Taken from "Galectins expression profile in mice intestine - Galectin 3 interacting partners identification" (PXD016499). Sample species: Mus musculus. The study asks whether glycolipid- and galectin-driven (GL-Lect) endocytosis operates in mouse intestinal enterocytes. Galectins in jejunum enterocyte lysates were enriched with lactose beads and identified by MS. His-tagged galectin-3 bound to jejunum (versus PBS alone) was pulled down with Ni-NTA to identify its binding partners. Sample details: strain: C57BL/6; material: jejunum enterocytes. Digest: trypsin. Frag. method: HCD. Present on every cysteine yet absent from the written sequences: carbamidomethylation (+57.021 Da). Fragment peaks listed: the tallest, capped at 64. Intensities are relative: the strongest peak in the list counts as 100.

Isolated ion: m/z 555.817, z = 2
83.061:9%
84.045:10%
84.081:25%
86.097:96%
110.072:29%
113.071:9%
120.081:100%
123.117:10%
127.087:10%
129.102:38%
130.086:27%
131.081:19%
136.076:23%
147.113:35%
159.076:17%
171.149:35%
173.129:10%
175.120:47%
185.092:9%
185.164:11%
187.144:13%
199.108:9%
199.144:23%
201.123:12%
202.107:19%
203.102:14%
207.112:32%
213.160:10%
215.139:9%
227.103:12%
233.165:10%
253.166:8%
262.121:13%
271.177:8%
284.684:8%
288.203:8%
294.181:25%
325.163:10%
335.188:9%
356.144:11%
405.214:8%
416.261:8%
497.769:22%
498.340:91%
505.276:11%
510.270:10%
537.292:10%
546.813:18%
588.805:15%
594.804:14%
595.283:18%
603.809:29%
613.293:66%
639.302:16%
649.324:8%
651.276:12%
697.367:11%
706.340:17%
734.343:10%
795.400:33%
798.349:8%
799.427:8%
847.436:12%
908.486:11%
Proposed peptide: (+42.01)-LRDADPILR
P(correct): 60%
Precursor neutral mass: 1109.619 Da
Assigned peaks: {"imm. L/I": 86.10, "y_1+": 175.12, "y_2-NH3+": 271.18, "y_2+": 288.20, "y_4+": 498.34, "precursor-H2O++": 546.81, "b_5-H2O+": 595.28, "b_5+": 613.29, "y_7+": 799.43}